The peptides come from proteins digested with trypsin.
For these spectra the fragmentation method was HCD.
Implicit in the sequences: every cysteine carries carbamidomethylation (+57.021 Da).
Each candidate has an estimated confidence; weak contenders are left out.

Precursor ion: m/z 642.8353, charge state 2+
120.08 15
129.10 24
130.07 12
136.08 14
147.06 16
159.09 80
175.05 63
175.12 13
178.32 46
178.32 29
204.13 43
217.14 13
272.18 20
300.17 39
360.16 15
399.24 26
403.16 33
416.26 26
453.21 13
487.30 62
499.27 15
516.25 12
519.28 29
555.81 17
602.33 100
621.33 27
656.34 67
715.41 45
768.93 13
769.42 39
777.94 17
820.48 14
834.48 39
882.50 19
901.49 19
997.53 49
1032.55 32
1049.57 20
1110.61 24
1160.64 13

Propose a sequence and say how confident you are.
[Carbamyl]-MLDLIHSLDGK
Reliability: 0.90

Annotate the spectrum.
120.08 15 ?
129.10 24 y1-H2O
130.07 12 ?
136.08 14 ?
147.06 16 a1
159.09 80 ?
175.05 63 b1
175.12 13 ?
178.32 46 ?
178.32 29 ?
204.13 43 y2
217.14 13 ?
272.18 20 ?
300.17 39 ?
360.16 15 ?
399.24 26 ?
403.16 33 b3
416.26 26 ?
453.21 13 int. HSLD
487.30 62 ?
499.27 15 y9++
516.25 12 b4
519.28 29 y5
555.81 17 y10++
602.33 100 ?
621.33 27 ?
656.34 67 y6
715.41 45 ?
768.93 13 ?
769.42 39 y7
777.94 17 ?
820.48 14 ?
834.48 39 ?
882.50 19 y8
901.49 19 ?
997.53 49 y9
1032.55 32 ?
1049.57 20 ?
1110.61 24 y10
1160.64 13 ?

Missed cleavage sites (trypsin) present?
No missed sites.